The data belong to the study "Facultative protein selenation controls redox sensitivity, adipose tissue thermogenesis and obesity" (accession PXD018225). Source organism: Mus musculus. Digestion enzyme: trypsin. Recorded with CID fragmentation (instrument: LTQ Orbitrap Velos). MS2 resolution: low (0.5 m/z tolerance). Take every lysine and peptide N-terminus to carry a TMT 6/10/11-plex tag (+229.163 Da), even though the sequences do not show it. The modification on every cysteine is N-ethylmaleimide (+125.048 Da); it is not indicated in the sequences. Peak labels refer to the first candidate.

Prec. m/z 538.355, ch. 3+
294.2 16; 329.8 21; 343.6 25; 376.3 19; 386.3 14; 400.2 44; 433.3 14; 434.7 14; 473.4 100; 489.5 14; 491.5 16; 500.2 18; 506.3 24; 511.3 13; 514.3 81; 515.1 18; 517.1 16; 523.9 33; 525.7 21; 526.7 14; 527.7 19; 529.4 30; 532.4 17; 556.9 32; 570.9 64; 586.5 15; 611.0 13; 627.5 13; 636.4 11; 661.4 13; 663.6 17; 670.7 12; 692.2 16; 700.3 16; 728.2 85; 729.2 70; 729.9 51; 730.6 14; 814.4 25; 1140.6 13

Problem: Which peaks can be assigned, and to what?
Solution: 376.3 = y1 | 473.4 = y2 | 586.5 = y3 | 814.4 = y4 | 400.2 = b3++ | 1140.6 = b5 | 570.9 = b5++ | 294.2 = b1++ or y3++ | 532.4 = parent-H2O+++

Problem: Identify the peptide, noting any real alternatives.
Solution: KVICIPK
Confidence: almost certain
Close rivals: -

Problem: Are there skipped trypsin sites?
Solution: Missed sites: 1, after K1.

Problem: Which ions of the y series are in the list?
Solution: y1, y2, y3 and y4.